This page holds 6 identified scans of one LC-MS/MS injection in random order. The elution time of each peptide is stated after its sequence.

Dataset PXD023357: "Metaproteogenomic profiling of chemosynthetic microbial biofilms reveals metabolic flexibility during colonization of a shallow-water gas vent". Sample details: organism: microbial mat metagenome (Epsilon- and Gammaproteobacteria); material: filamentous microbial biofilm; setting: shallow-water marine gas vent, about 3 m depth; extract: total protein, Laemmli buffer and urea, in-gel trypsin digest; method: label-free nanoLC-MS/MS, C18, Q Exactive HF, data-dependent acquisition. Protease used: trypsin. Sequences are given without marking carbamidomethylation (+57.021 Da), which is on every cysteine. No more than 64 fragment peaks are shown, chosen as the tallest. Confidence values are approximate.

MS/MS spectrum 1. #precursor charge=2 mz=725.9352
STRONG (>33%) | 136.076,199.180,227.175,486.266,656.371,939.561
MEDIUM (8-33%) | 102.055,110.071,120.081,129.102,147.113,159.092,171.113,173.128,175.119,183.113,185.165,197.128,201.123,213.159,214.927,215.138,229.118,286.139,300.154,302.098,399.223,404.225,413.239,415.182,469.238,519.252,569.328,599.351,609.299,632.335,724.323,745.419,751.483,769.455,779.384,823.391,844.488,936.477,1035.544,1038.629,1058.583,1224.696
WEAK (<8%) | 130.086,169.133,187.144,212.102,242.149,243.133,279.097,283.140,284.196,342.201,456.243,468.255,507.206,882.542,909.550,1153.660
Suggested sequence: VLADIGLLGLPNAGK
ID confidence: 99%
Ions assigned: 129.102: y1-H2O, 130.086: y1-NH3, 147.113: y1, 185.165: a2, 213.159: b2, 283.140: int PNA, 284.196: b3, 286.139: int DIG, 300.154: int LAD, 399.223: b4, 413.239: int LADI, 469.238: y5-NH3, 486.266: y5, 569.328: b6, 599.351: y6, 656.371: y7, 769.455: y8, 882.542: y9, 939.561: y10
RT (min): 139.3

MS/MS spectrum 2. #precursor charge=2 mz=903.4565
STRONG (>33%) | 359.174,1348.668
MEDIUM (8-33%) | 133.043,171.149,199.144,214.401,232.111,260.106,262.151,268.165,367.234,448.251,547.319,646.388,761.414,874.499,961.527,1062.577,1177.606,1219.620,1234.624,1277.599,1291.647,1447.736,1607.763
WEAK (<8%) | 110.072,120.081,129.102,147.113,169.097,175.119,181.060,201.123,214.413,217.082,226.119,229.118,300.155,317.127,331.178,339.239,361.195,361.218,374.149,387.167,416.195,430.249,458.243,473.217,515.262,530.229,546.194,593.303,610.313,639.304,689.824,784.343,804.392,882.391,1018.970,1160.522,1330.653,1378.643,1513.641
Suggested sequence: VVCVGGGDTSIDVVSVSR
ID confidence: 99%
Ions assigned: 133.043: imm. C(cam), 171.149: a2, 175.119: y1, 199.144: b2, 201.123: int SI, 217.082: int DT, 229.118: int ID, 232.111: int VC-CO, 260.106: int VC, 262.151: y2, 317.127: int CVG, 331.178: a3, 359.174: b3, 361.218: y3, 374.149: int CVGG, 416.195: int VCVG, 430.249: a4, 448.251: y4, 458.243: b4, 515.262: b5, 547.319: y5, 646.388: y6, 761.414: y7, 804.392: y16^2, 874.499: y8, 961.527: y9, 1062.577: y10, 1160.522: b12, 1177.606: y11, 1234.624: y12, 1291.647: y13, 1330.653: y14-H2O, 1348.668: y14, 1447.736: y15, 1607.763: y16
RT (min): 106.6

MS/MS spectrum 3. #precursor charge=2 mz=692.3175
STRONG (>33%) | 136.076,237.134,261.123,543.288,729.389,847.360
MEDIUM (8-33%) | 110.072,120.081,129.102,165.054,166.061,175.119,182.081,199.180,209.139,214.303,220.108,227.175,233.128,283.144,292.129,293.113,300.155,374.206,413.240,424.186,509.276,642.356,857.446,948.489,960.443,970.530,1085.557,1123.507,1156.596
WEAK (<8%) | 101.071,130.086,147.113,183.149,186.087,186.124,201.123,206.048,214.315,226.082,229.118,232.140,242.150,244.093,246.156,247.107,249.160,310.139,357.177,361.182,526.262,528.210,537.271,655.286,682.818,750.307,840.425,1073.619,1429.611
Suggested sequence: YPYLPMEEEGR
ID confidence: 99%
Ions assigned: 136.076: imm. Y, 175.119: y1, 232.140: y2, 233.128: a2, 261.123: b2, 310.139: y5^2, 361.182: y3, 374.206: int PYL, 424.186: b3, 509.276: a4, 537.271: b4, 750.307: y6, 847.360: y7, 960.443: y8, 1123.507: y9
RT (min): 103.1

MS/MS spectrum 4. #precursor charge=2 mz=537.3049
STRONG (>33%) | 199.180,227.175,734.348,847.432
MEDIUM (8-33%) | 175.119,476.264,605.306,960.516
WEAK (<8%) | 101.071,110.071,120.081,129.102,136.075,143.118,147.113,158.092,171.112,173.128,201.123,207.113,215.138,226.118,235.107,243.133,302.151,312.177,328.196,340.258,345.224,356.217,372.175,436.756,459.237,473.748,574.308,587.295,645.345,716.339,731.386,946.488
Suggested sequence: ILLEEMGLR
ID confidence: 99%
Ions assigned: 143.118: int GL-CO, 158.092: y1-NH3, 171.112: int GL, 175.119: y1, 199.180: a2, 215.138: int LE-CO, 227.175: b2, 243.133: int LE, 302.151: int MGL, 328.196: y3-NH3, 340.258: b3, 345.224: y3, 356.217: int LLE, 372.175: int LEE, 459.237: y4-NH3, 476.264: y4, 587.295: y5-H2O, 605.306: y5, 716.339: y6-H2O, 734.348: y6, 847.432: y7, 960.516: y8
RT (min): 125.0

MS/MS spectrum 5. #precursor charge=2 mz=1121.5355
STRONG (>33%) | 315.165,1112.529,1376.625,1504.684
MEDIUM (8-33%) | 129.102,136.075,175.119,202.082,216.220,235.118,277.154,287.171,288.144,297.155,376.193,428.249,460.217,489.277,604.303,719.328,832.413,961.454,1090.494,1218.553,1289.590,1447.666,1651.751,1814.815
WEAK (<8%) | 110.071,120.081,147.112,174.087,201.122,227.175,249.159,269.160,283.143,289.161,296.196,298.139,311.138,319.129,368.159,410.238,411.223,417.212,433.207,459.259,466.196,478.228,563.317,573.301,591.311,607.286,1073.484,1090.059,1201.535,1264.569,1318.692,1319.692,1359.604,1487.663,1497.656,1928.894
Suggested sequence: NSIIYFGASAQEELDDISNR
ID confidence: 99%
Ions assigned: 120.081: imm. F, 136.075: imm. Y, 174.087: a2, 175.119: y1, 201.122: int SI, 202.082: b2, 227.175: int II, 249.159: int IY-CO, 277.154: int IY, 283.143: int YF-CO, 287.171: a3, 289.161: y2, 297.155: b3-H2O, 298.139: b3-NH3, 311.138: int YF, 315.165: b3, 368.159: int YFG, 376.193: y3, 410.238: b4-H2O, 411.223: b4-NH3, 428.249: b4, 489.277: y4, 563.317: a5, 573.301: b5-H2O, 591.311: b5, 604.303: y5, 719.328: y6, 832.413: y7, 961.454: y8, 1090.494: y9, 1112.529: precursor-H2O^2, 1201.535: y10-NH3, 1218.553: y10, 1264.569: b12-NH3, 1289.590: y11, 1359.604: y12-NH3, 1376.625: y12, 1447.666: y13, 1487.663: y14-NH3, 1504.684: y14, 1651.751: y15, 1814.815: y16
RT (min): 139.0

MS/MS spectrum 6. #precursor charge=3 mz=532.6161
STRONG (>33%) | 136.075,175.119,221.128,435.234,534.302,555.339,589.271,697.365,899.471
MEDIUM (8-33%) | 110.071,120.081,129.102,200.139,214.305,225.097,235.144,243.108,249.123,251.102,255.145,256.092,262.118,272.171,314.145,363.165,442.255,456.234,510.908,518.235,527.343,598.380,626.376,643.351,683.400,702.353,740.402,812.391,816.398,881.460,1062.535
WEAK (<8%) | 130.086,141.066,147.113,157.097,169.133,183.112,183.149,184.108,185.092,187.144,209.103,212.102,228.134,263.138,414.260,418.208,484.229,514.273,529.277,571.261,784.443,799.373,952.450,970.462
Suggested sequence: RWVLAGTDYVYPR
ID confidence: 99%
Ions assigned: 136.075: imm. Y, 175.119: y1, 235.144: int YV-CO, 255.145: y2-NH3, 263.138: int YV, 272.171: y2, 414.260: a3, 418.208: y3-NH3, 435.234: y3, 442.255: b3, 527.343: a4, 534.302: y4, 555.339: b4, 598.380: a5, 626.376: b5, 683.400: b6, 697.365: y5, 702.353: b12-H2O^2, 784.443: b7, 812.391: y6, 881.460: b8-H2O, 899.471: b8, 952.450: y8-H2O, 970.462: y8, 1062.535: b9
RT (min): 117.3